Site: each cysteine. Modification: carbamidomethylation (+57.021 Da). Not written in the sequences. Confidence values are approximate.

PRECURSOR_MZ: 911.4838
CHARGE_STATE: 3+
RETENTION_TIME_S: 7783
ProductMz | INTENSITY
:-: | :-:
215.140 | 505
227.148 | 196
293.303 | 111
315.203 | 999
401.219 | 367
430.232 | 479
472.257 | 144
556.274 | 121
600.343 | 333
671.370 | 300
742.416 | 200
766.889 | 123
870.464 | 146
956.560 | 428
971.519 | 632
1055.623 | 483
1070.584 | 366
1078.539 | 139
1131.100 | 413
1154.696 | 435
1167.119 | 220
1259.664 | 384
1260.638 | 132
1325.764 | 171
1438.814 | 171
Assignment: TIWAGGSAGGADHILAALVTQAAGIDPAK (prob. 90%)
Chemical formula: C121H194N34O38
Precursor mass error: +0.1 ppm
Matched intensity: 70%
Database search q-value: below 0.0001
Protein match: Uncharacterized protein UPF0065 (Pden_3075, A1B6L2)
Protein positions: 153-181
Species: Paracoccus denitrificans
Fragment annotation: 215.140 -> b2 | 315.203 -> y3 | 401.219 -> b3 | 430.232 -> y4 | 472.257 -> b4 | 600.343 -> y6 | 671.370 -> y7 | 742.416 -> y8 | 870.464 -> y9 | 971.519 -> y10 | 1070.584 -> y11 | 1131.100 -> y25++ | 1259.664 -> y27++ | 1325.764 -> y14 | 1438.814 -> y15

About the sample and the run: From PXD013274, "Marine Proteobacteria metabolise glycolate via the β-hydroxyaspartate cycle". The material is from Paracoccus denitrificans PD1222. Experimental condition: strain: PD1222; material: cells; time: mid-exponential phase; extract: SDS lysate, tryptic peptides (SP3). Proteolytic enzyme: trypsin. The experiment used Q Exactive as its mass spectrometer.